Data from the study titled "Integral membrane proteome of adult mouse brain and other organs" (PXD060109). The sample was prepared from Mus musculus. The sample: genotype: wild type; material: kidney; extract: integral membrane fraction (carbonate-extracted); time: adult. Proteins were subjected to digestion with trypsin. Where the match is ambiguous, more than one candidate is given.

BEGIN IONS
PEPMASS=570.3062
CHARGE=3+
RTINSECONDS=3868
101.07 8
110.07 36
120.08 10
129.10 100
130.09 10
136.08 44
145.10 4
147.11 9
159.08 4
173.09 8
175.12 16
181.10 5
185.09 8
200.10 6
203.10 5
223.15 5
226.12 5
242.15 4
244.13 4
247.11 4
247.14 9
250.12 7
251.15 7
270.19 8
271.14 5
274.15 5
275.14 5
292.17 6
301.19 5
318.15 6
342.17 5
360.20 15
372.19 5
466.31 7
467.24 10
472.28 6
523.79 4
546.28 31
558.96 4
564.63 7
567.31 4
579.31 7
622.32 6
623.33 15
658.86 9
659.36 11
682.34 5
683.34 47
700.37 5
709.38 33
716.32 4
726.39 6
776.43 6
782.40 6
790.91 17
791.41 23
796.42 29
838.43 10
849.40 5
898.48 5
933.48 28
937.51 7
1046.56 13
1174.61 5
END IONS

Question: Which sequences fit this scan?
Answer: KYTAAQLHLHWGQR
Conf.: 99%

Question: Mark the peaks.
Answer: 175.12 y1 | 360.20 y3 | 546.28 y4 | 683.34 y5 | 342.17 y5^2 | 796.42 y6 | 933.48 y7 | 467.24 y7^2 | 1046.56 y8 | 523.79 y8^2 | 1174.61 y9 | 623.33 y10^2 | 709.38 y12^2 | 790.91 y13^2 | 292.17 b2 | 776.43 b7 | 700.37 y12-H2O^2 | 782.40 y13-NH3^2 | 274.15 b2-H2O | 275.14 b2-NH3 | 564.63 precursor-NH3^3 | 145.10 internal TA-CO | 173.09 internal TA | 200.10 internal AQ | 223.15 internal LH-CO | 226.12 internal TAA-H2O | 242.15 internal QL | 244.13 internal TAA | 251.15 internal LH | 271.14 internal AAQ | 372.19 internal TAAQ | 101.07 immonium Q | 110.07 immonium H | 136.08 immonium Y | 791.41 y13^2 isotope

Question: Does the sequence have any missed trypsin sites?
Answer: Missed cleavages: 1; C-terminal to K1.

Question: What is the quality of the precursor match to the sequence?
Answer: The theoretical m/z is 570.3059, which gives an error of +0.6 ppm.

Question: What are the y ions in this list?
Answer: y1, y3, y4, y5, y6, y7, y8, y9, y10, y12 and y13.